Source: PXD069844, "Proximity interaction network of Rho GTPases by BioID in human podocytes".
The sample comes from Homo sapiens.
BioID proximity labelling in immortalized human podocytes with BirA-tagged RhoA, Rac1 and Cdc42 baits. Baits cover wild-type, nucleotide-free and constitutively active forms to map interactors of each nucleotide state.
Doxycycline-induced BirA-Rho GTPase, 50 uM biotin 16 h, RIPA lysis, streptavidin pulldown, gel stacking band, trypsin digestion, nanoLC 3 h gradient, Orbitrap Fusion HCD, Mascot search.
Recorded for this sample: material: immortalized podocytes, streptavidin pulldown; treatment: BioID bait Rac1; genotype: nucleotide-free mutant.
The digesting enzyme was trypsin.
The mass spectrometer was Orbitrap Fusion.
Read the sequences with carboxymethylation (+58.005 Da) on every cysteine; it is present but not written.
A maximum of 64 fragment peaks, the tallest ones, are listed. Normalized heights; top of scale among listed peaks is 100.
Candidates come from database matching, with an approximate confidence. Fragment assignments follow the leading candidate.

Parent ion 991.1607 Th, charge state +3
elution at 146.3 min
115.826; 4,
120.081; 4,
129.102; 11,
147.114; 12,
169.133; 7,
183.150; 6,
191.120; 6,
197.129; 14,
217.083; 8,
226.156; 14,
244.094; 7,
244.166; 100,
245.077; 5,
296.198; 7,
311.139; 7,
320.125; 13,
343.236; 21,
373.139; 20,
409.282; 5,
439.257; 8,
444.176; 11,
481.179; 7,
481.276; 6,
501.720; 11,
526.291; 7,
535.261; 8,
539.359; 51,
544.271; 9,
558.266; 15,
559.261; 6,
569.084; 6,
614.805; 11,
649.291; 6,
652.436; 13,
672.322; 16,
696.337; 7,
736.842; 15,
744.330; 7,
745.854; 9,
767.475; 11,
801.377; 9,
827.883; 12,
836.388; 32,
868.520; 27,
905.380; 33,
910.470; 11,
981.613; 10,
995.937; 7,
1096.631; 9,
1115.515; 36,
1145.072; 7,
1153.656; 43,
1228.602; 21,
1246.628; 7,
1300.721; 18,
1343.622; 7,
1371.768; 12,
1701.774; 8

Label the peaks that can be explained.
120.08 Imm-F | 129.10 y1-H2O | 147.11 y1 | 169.13 int. PV-CO | 197.13 int. PV | 217.08 int. TD | 226.16 y2-H2O | 244.09 b3 | 244.17 y2 | 245.08 int. DE | 296.20 int. PVV | 320.13 int. FGD | 343.24 y3 | 373.14 int. DEQ | 409.28 int. LPVV | 439.26 int. DPLL | 444.18 int. DEQA | 501.72 b11²⁺ | 539.36 y5 | 558.27 b12²⁺ | 614.81 b13²⁺ | 652.44 y6 | 672.32 b14²⁺ | 736.84 b15²⁺ | 767.48 y7 | 827.88 b17-NH3²⁺ | 836.39 b17²⁺ | 868.52 y8 | 905.38 b10 | 981.61 y9 | 995.94 b20²⁺ | 1096.63 y10 | 1115.52 b12 | 1153.66 y11 | 1228.60 b13 | 1300.72 y12 | 1343.62 b14 | 1371.77 y13

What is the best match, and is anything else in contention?
N[Deamidated]GAAGPHSPDPLLDEQAFGDLTDLPVVPK
Reliability: highly likely

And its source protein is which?
Cdc42 effector protein 4 (CDC42EP4, Q9H3Q1), residues 167 to 195.

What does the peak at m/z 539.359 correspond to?
mz=539.359; ion=y5; description=the last 5 residues (PVVPK), charge 1+

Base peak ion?
m/z 244.166 is labelled y2, which refers to the last 2 residues (PK), charge 1+.